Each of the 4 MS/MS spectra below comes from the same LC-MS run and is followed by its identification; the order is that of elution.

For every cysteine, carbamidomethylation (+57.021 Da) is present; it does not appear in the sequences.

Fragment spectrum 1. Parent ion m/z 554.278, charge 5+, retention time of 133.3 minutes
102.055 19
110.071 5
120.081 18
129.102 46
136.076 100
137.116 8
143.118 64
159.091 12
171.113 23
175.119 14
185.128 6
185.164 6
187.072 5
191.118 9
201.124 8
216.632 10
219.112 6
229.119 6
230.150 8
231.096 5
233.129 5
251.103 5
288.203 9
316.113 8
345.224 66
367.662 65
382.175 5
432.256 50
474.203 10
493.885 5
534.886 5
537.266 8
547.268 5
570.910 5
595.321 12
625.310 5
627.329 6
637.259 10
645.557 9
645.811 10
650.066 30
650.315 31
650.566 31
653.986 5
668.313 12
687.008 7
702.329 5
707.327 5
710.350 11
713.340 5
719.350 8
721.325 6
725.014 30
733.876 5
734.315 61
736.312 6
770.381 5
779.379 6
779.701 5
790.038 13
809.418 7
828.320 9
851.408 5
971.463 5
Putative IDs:
* AVTKDEDEWKELEQKEVDYSGLR - 0.99
Fragment assignments: 175.119 is y1, 288.203 is y2, 345.224 is y3, 432.256 is y4, 216.632 is y4^2, 595.321 is y5, 710.350 is y6, 809.418 is y7, 627.329 is y15^3, 790.038 is y19^3, 171.113 is b2, 851.408 is b14^2, 725.014 is b18^3, 779.379 is b19^3, 971.463 is b16-NH3^2, 143.118 is a2, 201.124 is int(VT), 229.119 is int(EV), 230.150 is int(TK), 251.103 is int(YS), 102.055 is imm E, 136.076 is imm Y, 159.091 is imm W

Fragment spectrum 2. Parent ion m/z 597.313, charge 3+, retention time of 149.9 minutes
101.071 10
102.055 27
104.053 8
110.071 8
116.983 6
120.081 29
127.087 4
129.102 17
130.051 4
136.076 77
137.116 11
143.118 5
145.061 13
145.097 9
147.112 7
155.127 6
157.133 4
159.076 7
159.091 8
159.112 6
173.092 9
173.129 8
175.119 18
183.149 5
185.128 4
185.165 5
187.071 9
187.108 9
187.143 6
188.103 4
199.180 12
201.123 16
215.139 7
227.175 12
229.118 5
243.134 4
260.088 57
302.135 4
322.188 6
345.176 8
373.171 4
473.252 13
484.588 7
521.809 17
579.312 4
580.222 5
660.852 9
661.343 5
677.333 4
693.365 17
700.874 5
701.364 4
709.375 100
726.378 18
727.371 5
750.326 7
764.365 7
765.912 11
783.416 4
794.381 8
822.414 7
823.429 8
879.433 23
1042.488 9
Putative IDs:
* SGDLPYDGRLLEEAVR - 0.90
Fragment assignments: 175.119 is y1, 521.809 is y9^2, 579.312 is y10^2, 660.852 is y11^2, 709.375 is y12^2, 765.912 is y13^2, 823.429 is y14^2, 145.061 is b2, 260.088 is b3, 373.171 is b4, 345.176 is a4, 199.180 is int(LL-CO), 201.123 is int(DL-CO), 215.139 is int(LE-CO), 227.175 is int(LL), 229.118 is int(DL), 243.134 is int(LE), 102.055 is imm E, 136.076 is imm Y

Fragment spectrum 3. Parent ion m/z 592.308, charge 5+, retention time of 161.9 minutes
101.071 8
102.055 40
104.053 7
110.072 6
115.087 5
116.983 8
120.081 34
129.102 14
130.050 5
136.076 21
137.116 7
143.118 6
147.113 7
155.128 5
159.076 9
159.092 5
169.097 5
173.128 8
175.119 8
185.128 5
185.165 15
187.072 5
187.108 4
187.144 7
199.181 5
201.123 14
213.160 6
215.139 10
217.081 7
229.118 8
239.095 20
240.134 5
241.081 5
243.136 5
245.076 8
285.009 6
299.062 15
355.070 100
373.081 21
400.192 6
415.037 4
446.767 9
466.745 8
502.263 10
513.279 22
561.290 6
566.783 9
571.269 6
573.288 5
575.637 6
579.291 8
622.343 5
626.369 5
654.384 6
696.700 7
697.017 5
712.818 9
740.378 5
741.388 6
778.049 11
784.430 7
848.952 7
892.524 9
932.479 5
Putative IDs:
* NREILDESLRLLDEEEATDNDLRAK - 0.90
Fragment assignments: 147.113 is y1, 932.479 is y8, 466.745 is y8^2, 502.263 is y9^2, 566.783 is y10^2, 696.700 is y18^3, 778.049 is y20^3, 400.192 is b3, 513.279 is b4, 626.369 is b5, 741.388 is b6, 784.430 is b13^2, 848.952 is b14^2, 129.102 is y1-H2O, 201.123 is y2-NH3, 102.055 is imm E

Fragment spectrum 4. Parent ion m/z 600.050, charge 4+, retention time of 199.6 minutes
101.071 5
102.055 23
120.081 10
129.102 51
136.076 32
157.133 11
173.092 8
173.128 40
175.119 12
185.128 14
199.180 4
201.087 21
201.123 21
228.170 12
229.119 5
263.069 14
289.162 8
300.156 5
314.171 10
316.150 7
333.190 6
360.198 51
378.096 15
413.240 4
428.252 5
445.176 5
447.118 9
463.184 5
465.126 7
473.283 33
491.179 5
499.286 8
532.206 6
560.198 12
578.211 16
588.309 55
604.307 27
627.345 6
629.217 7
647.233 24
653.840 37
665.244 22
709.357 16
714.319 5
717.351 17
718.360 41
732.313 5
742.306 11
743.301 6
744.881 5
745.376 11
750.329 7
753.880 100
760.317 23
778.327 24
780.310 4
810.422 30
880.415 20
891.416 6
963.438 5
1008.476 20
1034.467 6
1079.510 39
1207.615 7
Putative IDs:
* SLDM(+15.99)DSIIAEVKAQYEDIANR - 0.99
Fragment assignments: 175.119 is y1, 289.162 is y2, 360.198 is y3, 473.283 is y4, 588.309 is y5, 717.351 is y6, 880.415 is y7, 1008.476 is y8, 1079.510 is y9, 1207.615 is y10, 604.307 is y10^2, 653.840 is y11^2, 718.360 is y12^2, 753.880 is y13^2, 810.422 is y14^2, 201.123 is b2, 316.150 is b3, 463.184 is b4, 578.211 is b5, 665.244 is b6, 778.327 is b7, 891.416 is b8, 709.357 is y12-H2O^2, 744.881 is y13-H2O^2, 445.176 is b4-H2O, 560.198 is b5-H2O, 647.233 is b6-H2O, 760.317 is b7-H2O, 173.128 is a2, 750.329 is a7, 157.133 is int(IA-CO), 173.092 is int(AE-CO), 185.128 is int(IA), 201.087 is int(AE), 228.170 is int(VK), 229.119 is int(LD), 263.069 is int(DM(+15.99)), 300.156 is int(AEV), 314.171 is int(IAE), 378.096 is int(DM(+15.99)D), 413.240 is int(IAEV), 428.252 is int(AEVK), 465.126 is int(DM(+15.99)DS), 491.179 is int(LDM(+15.99)D), 101.071 is imm Q, 102.055 is imm E, 136.076 is imm Y

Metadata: The sample derives from Homo sapiens. Conditions of this sample: material: breast tumour tissue (FFPE) spiked with super-SILAC mix. Protease used: trypsin. Acquired with HCD fragmentation.